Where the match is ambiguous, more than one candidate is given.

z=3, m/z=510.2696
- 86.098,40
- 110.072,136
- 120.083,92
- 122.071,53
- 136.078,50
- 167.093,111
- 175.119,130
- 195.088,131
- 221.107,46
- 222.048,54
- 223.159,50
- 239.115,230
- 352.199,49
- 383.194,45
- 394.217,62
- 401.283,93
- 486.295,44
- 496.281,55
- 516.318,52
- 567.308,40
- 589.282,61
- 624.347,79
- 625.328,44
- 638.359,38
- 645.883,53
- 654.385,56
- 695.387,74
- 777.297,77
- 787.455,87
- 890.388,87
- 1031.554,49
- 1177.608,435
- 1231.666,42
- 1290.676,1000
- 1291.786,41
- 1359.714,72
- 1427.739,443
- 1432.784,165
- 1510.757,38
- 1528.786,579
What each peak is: 175.119 is y1 +R, 401.283 is y3 +LI, 516.318 is y4 +D, 787.455 is y6 +RD, 394.217 is y6²⁺, 1177.608 is y9 +FQD, 1290.676 is y10 +I, 1427.739 is y11 +H, 239.115 is b2 +TH, 352.199 is b3 +I, 221.107 is b2-H2O, 1528.786 is prec, 86.098 is L/I immonium, 110.072 is H immonium, 120.083 is F immonium
Best hit: THIFQDRDDLIR (98%)
Modifications: none; Calculated monoisotopic mass: 1527.7794 Da; Share of listed intensity explained: 68%; Bond coverage: 7 of 11; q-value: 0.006; Species: Homo sapiens; Observed mass: 1527.787 Da; Order not fixed by the main ion series: F4-D6, R7-D8

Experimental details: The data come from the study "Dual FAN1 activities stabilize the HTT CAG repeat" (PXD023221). Sample source (organism): Homo sapiens. Conditions of this sample: strain: HEK293T; material: cell lysate immunoprecipitate; genotype: transient overexpression of Myc-FAN1; treatment: pull-down with anti-c-Myc beads; extract: on-bead BS3 crosslinked tryptic peptides, SCX fractionated. Proteins were cut into peptides with trypsin. Measurements were performed with SYNAPT G2-Si as the instrument.